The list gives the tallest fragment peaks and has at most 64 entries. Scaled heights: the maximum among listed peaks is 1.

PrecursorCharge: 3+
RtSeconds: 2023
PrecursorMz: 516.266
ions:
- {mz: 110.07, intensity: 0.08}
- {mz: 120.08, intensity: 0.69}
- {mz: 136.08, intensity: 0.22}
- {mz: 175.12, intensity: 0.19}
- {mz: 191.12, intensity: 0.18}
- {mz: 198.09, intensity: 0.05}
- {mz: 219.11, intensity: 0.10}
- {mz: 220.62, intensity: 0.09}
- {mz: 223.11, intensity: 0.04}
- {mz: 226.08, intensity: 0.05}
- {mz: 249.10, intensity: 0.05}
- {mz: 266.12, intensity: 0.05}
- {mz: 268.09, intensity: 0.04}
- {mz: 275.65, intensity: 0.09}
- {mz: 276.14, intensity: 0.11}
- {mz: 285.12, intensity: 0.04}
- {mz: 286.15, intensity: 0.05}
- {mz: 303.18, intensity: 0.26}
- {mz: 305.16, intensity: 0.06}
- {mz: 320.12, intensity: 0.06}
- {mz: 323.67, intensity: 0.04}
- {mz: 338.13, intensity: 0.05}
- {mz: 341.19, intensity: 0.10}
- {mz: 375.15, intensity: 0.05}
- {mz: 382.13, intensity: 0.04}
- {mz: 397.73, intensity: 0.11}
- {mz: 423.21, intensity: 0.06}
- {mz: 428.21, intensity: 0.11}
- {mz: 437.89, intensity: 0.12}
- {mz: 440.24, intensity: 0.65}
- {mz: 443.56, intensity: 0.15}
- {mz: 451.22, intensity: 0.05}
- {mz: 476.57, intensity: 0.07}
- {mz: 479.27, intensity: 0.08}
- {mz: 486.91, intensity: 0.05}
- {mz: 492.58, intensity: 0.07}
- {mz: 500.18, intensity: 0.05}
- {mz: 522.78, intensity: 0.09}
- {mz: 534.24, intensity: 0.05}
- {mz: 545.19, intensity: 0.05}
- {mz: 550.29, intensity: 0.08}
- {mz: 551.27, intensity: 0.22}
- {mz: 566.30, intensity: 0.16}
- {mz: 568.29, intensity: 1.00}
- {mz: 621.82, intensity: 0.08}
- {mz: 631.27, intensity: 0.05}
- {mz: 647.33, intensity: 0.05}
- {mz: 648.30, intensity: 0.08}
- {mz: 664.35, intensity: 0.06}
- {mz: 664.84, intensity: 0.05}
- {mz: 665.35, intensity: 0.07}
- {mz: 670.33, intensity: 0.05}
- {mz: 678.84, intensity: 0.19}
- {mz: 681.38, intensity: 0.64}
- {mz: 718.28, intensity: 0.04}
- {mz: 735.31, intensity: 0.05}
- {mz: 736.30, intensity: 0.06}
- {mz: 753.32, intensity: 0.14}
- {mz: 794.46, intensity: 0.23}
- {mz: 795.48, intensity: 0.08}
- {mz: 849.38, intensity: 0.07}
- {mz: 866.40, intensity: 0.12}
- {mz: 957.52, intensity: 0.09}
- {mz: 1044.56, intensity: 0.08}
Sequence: SFSQ[Deamidated]KSSLIQHQR
How sure: 80%
Other contenders: SFSQKSSLIQHQR selected as M+1 10%
The 1 Da shift has two readings: isotope or deamidation.
From protein: Zinc finger protein 814 (ZNF814, B7Z6K7) | Residues: 416-428 | Species: Homo sapiens
Explained peaks (best match): 110.07 (imm H), 120.08 (imm F), 175.12 (y1), 220.62 (y3^2), 266.12 (int QH), 276.14 (y4-NH3^2), 286.15 (y2-NH3), 303.18 (y2), 341.19 (y5^2), 397.73 (y6^2), 423.21 (y3-NH3), 440.24 (y3), 550.29 (y4-H2O), 551.27 (y4-NH3), 568.29 (y4), 648.30 (b6-H2O), 664.35 (y5-NH3), 681.38 (y5), 794.46 (y6)

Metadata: This sample is of Homo sapiens origin. Peptides were produced with trypsin as the protease. Fragmentation was done with HCD.